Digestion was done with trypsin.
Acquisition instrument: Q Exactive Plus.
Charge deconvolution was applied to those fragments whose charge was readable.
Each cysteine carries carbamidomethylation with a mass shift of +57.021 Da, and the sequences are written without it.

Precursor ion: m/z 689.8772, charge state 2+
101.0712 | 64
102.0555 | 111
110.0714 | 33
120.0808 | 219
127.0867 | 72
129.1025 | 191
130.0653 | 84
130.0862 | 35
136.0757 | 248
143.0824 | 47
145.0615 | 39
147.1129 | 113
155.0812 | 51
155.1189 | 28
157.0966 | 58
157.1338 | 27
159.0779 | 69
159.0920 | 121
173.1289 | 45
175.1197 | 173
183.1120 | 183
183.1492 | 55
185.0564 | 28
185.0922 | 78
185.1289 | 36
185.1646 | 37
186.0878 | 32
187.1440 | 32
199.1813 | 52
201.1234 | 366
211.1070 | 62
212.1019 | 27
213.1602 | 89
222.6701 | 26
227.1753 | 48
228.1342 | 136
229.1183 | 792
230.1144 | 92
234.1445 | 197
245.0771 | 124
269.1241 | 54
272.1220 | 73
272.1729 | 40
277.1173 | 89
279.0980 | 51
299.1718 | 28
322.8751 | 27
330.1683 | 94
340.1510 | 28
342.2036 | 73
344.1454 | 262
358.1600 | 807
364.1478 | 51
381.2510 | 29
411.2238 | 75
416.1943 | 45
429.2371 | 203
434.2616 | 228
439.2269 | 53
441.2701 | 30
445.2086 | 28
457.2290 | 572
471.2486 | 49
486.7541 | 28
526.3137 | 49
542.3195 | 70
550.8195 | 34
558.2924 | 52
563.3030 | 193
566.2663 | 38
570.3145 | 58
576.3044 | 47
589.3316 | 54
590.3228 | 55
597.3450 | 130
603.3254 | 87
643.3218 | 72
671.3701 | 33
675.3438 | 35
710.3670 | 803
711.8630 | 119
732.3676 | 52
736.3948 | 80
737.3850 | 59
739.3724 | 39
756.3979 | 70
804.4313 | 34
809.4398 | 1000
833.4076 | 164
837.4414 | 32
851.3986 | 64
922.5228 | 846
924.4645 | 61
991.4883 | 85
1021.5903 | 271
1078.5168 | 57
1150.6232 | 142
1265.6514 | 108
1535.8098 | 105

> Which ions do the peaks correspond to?
y1 +K at 147.1129, y2 +S at 234.1445, y4 +SL at 434.2616, y5 +E at 563.3030, y6 +F at 710.3670, y7 +V at 809.4398, y8 +I at 922.5228, y9 +V at 1021.5903, y11 +DE at 1265.6514, b2 +LD at 229.1183, b3 +E at 358.1600, b4 +V at 457.2290, b5 +I at 570.3145, y1-H2O at 129.1025, y1-NH3 at 130.0862, b2-H2O at 211.1070, b3-H2O at 340.1510, a2 at 201.1234, a3 at 330.1683, a4 at 429.2371, a5 at 542.3195, internal VI-CO at 185.1646, internal VI at 213.1602, internal DE at 245.0771, internal FE at 277.1173, internal EVI at 342.2036, internal DEV at 344.1454, internal FES at 364.1478, internal EVIV at 441.2701, imm E at 102.0555, imm F at 120.0808

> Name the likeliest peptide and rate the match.
LDEVIVFESLSK
Match probability: 99%
Runners-up: none close

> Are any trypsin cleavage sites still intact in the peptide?
Count: 0.